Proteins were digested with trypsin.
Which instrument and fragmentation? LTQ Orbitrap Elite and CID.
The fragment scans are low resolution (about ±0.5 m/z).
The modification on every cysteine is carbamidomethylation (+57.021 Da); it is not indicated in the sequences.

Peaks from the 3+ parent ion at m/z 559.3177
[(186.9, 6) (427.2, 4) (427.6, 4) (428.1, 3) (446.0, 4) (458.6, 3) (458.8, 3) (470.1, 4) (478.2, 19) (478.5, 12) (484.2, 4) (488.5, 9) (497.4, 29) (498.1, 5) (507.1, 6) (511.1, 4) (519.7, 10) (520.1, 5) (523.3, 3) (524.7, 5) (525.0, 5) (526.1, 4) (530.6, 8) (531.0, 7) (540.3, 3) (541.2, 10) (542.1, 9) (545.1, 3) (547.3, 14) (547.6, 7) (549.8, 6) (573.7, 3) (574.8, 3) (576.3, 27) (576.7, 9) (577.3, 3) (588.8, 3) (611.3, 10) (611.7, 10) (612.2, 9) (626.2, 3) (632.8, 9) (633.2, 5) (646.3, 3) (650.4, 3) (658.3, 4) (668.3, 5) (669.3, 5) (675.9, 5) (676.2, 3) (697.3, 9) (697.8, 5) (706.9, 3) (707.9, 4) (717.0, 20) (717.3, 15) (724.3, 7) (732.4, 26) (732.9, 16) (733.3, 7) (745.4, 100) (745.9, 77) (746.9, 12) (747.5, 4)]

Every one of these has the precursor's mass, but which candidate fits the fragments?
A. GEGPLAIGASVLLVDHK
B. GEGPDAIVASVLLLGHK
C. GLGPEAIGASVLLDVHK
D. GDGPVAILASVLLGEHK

GEGPLAIGASVLLVDHK, labeled A. The number of matched b and y ions is 11 for A, 5 for B, 8 for C and 5 for D.

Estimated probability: 0.99
Annotation:
478.5 → y(14)+++
497.4 → y(15)+++ or a(6)
519.7 → y(10)++
576.3 → y(11)++
611.3 → y(5)
611.7 → y(12)++
697.3 → b(15)++
717.0 → y(14)++
724.3 → y(6)
745.4 → y(15)++